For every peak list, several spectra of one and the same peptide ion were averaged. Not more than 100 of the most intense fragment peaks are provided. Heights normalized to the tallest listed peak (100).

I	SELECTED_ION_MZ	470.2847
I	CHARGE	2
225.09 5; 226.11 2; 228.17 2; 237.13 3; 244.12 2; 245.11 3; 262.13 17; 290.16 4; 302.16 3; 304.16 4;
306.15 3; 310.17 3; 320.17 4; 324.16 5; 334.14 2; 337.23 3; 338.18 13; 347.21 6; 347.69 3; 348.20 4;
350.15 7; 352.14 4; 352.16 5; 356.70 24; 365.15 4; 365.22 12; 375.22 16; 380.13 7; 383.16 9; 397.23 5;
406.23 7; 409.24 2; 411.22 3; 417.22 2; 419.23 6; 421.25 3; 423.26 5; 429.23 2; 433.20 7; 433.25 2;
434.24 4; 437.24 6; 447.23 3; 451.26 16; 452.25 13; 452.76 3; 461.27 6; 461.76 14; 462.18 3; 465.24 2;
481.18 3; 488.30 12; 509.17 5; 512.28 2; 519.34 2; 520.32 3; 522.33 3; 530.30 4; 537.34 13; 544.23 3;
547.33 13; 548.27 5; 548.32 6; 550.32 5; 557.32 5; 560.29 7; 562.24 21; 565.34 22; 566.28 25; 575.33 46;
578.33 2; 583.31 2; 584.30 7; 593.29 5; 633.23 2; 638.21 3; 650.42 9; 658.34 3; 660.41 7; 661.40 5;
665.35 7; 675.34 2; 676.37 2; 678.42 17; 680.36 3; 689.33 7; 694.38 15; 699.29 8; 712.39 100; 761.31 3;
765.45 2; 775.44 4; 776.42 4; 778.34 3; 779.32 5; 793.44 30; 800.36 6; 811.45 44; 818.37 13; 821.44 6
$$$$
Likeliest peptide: KVHSIIDK [99%]
Chemical formula: C42H74N12O12; Calculated monoisotopic mass: 938.5549 Da; Share of listed intensity explained: 67%; Cleavages seen: 7 of 7
Labelled peaks: 262.13 (y2+), 375.22 (y3+), 488.30 (y4+), 575.33 (y5+), 712.39 (y6+), 356.70 (y6++), 811.45 (y7+), 406.23 (y7++), 228.17 (b2+), 365.22 (b3+), 452.25 (b4+), 565.34 (b5+), 678.42 (b6+), 793.44 (b7+), 397.23 (b7++), 244.12 (y2-H2O+), 245.11 (y2-NH3+), 557.32 (y5-H2O+), 694.38 (y6-H2O+), 347.69 (y6-H2O++), 347.21 (b3-H2O+), 348.20 (b3-NH3+), 434.24 (b4-H2O+), 547.33 (b5-H2O+), 660.41 (b6-H2O+), 775.44 (b7-H2O+), 776.42 (b7-NH3+), 337.23 (a3+), 537.34 (a5+), 650.42 (a6+), 765.45 (a7+), 461.27 (parent-H2O++), 461.76 (parent-NH3++), 225.09 (int HS), 237.13 (int VH), 306.15 (int VHS-H2O), 320.17 (int HSI-H2O), 324.16 (int VHS), 338.18 (int HSI), 429.23 (int SIID), 437.24 (int VHSI), 451.26 (int HSII), 661.40 (b6-H2O+ iso1)

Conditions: Sample origin: Zea mays. For these spectra the fragmentation method was CID.